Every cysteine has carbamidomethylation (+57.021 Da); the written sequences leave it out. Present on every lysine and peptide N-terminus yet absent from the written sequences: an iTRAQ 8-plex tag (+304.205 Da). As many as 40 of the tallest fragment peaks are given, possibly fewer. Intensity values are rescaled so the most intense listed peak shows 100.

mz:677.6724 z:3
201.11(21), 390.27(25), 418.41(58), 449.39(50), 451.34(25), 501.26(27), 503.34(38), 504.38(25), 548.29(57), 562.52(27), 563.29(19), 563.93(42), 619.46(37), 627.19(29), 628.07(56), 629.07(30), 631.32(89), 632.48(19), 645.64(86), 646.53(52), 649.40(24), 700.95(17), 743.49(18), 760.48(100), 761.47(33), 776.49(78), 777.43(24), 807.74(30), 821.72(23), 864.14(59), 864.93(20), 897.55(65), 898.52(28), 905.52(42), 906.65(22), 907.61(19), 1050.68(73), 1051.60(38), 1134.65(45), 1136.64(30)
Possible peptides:
* LGGEDETQHEQLNTR, probability 99%
Mods: only the fixed ones
Precursor mass error: -0.9 ppm
Observed mass: 2029.995 Da
Peak identities:
390.27  y3
418.41  b1
449.39  y7^2+
503.34  y4
563.93  y9^2+
631.32  y5
632.48  y5 13C
700.95  b10^2+
743.49  y6-NH3
760.48  y6
761.47  y6 13C
776.49  b5
777.43  b5 13C
807.74  y14^2+
821.72  b12^2+
897.55  y7
898.52  y7 13C
905.52  b6
906.65  b6 13C
1134.65  b8

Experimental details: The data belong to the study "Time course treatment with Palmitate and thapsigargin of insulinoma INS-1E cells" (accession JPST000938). The sample was taken from Rattus rattus. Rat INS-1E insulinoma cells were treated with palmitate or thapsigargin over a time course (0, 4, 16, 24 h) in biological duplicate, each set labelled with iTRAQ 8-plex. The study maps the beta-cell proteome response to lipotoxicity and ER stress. Recorded for this sample: material: INS-1E insulinoma cells; strain: INS-1E. The sample was digested using trypsin. The spectra come from LTQ Orbitrap Velos, and fragmentation was by CID. Fragment masses are of low resolution, good to about 0.5 m/z.